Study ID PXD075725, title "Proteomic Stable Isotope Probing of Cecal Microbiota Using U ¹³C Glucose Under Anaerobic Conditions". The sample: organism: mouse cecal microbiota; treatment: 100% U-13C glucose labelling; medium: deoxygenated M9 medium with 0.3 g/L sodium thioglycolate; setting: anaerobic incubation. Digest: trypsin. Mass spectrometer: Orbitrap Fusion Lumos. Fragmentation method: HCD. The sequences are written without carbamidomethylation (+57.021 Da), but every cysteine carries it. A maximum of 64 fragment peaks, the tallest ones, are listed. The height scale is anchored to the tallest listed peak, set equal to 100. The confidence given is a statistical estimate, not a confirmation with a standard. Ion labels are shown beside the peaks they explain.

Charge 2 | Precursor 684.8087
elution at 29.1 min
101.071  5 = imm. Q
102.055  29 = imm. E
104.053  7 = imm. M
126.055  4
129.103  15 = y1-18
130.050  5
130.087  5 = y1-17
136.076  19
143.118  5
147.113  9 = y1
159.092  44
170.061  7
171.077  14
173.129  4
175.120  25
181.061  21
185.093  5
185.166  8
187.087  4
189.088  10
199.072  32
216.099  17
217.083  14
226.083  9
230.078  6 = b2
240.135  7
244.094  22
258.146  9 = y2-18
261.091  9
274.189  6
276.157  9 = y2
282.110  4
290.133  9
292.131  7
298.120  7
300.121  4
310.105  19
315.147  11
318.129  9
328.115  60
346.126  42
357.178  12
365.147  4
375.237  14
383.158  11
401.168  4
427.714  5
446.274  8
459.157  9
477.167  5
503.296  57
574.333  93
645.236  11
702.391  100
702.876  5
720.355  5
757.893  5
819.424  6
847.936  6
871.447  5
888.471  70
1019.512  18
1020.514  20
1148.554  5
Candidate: NDADAMVFQTEK [highly likely]
Elemental formula: C57H89N15O22S
Mass error: +0.1 ppm
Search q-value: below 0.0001
Precursor neutral mass: 1367.603 Da
Residues the ladder does not order: N1-D2, A3-T10